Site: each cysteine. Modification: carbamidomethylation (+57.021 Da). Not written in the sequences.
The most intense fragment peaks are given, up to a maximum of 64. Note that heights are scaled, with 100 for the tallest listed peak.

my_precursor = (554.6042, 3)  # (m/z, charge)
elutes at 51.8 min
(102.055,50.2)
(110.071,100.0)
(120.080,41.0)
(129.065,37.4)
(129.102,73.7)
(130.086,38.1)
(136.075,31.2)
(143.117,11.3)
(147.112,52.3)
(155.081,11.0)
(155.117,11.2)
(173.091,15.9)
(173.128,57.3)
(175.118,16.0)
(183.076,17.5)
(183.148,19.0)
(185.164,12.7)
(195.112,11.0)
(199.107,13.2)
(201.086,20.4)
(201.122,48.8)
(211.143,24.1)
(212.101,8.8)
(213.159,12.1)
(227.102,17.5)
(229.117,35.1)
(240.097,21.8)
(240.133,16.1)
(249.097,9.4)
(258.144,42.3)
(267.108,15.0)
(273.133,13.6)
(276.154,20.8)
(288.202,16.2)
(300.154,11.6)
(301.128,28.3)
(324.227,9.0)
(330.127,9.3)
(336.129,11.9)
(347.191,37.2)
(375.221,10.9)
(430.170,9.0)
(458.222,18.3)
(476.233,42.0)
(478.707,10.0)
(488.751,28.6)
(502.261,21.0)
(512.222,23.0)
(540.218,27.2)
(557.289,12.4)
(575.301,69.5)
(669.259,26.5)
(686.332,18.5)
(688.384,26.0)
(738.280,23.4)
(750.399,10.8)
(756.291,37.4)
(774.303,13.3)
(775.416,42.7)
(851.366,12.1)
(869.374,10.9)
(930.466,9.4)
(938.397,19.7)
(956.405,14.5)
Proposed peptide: EQYHESISLVEAEK
Certainty: very high
Could also be: none
Error: -2.2 ppm
Share of listed intensity explained: 71%
Bonds covered: 8 of 13
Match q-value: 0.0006
From protein: Proteasome subunit alpha type (bma-pas-5, A0A0K0IYH9)
Measured neutral mass: 1660.791 Da
Peak assignments: 110.071: imm(H) | 129.102: y1-H2O+ | 575.301: y5+ | 173.128: int SI-CO | 147.112: y1+ | 102.055: a1+ | 201.122: int SI | 775.416: y7+ | 258.144: y2-H2O+ | 476.233: y4+ | 130.086: y1-NH3+ | 756.291: b6-H2O+ | 347.191: y3+ | 229.117: int VE | 136.075: imm(Y) | 301.128: int YH | 540.218: b4-H2O+ | 669.259: b5-H2O+ | 688.384: y6+ | 240.097: b2-H2O+ | 276.154: y2+ | 201.086: int EA | 458.222: y4-H2O+ | 183.076: int EA-H2O | 173.091: int EA-CO | 267.108: int HE | 956.405: b8-H2O+ | 273.133: int YH-CO | 774.303: b6+ | 185.164: int LV-CO | 557.289: y5-H2O+ | 213.159: int LV | 300.154: int VEA | 869.374: b7-H2O+ | 478.707: b8-H2O++ | 249.097: int HE-H2O | 330.127: int EAE | 430.170: int YHE

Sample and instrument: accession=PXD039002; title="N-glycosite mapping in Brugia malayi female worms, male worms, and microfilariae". Taxon: Brugia malayi. Conditions of this sample: material: microfilariae; time: microfilariae; treatment: PNGase F deglycosylation in 18O water; extract: total tryptic peptides (no enrichment). The peptides come from proteins digested with trypsin. Setup: Q Exactive, HCD.